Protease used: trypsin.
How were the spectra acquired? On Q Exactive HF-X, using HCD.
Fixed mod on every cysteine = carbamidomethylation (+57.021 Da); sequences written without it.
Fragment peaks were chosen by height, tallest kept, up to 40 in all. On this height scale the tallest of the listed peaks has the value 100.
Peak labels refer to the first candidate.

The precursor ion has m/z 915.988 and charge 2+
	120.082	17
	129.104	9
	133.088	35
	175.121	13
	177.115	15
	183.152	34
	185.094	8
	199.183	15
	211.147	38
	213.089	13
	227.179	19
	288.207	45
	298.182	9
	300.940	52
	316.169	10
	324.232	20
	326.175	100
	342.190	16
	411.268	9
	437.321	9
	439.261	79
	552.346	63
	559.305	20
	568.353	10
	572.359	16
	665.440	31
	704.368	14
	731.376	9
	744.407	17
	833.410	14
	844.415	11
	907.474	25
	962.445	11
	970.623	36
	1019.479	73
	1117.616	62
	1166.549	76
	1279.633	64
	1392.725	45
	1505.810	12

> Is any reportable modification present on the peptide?
Modifications to report: none.

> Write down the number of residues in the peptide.
16 residues.

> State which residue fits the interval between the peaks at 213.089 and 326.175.
Gap: 113.086 | Match: leucine or isoleucine (L/I) | Residue mass: 113.084

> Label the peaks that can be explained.
175.121  y1 +R
288.207  y2 +I
704.368  y6
833.410  y7 +E
1019.479  y9 +GE
1166.549  y10 +F
1279.633  y11 +L
1392.725  y12 +I
1505.810  y13 +I
213.089  b2 +DP
326.175  b3 +I
439.261  b4 +I
552.346  b5 +I
744.407  y13-18^2
185.094  a2
298.182  a3
411.268  a4
907.474  p-17^2
183.152  int. PI-28
199.183  int. II-28
211.147  int. PI
227.179  int. II
324.232  int. PII
437.321  int. PIII
120.082  immonium F

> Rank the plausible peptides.
DPIIILFGEEATEDIR (confident, 99%)

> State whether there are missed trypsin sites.
The peptide contains none.

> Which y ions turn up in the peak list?
y1, y2, y6, y7, y9, y10, y11, y12 and y13.